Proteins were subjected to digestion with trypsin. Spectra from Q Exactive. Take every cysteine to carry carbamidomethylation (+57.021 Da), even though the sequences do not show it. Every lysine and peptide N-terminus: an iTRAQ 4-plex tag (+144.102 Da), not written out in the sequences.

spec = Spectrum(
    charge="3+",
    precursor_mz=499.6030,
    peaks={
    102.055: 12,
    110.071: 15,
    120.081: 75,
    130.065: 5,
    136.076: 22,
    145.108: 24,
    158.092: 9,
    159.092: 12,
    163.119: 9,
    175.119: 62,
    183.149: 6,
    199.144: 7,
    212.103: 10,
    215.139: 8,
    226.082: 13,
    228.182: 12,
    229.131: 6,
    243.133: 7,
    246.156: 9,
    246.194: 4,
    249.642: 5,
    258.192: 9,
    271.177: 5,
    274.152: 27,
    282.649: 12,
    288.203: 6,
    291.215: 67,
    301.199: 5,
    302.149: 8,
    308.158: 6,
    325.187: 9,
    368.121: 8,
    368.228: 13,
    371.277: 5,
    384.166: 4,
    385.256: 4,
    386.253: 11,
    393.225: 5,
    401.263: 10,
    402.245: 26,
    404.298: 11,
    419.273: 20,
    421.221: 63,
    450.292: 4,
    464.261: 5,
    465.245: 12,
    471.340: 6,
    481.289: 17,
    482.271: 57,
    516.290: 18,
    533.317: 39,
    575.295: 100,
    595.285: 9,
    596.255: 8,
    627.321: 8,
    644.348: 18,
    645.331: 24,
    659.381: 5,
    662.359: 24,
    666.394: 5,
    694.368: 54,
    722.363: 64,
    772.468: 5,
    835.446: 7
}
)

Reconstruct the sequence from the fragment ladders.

The precursor appears at m/z 499.6030 with charge 3+; its neutral mass is 1495.787 Da.

y series, reading in from the C-terminus, initial value water plus a proton (19.018):
y1 291.215: +272.197 = K(+144.10)
y2 419.273: +128.058 = Q
y3 533.317: +114.044 = N
y4 662.359: +129.042 = E
Difference between MH+ and the last y ion: 834.44 = an unresolved gap

Starting from a proton (1.007), the b series reads from the N-terminus:
b1 274.152: +273.145 = E with the terminal +144.10
b2 421.221: +147.069 = F
b4 575.295: +154.074 = a gap, perhaps G + P
b5 722.363: +147.068 = F
b6 835.446: +113.083 = L/I

These steps get as far as EF[154.074 Da]FLENQK, leaving the gaps open. L = Leu or Ile.

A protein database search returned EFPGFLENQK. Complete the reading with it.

PG accounts for the 154.074 gap (calc. 154.074).
Its calculated mass is 1495.791 Da, and the precursor gives 1495.787.

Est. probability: 99%
Peaks accounted for: 102.055 E immonium | 120.081 F immonium | 145.108 tag ion | 215.139 internal LE-28 | 243.133 internal LE | 246.156 a1 | 274.152 b1 | 291.215 y1 | 302.149 internal FPG | 393.225 a2 | 401.263 y2-18 | 402.245 y2-17 | 419.273 y2 | 421.221 b2 | 516.290 y3-17 | 533.317 y3 | 575.295 b4 | 644.348 y4-18 | 645.331 y4-17 | 662.359 y4 | 694.368 a5 | 722.363 b5 | 835.446 b6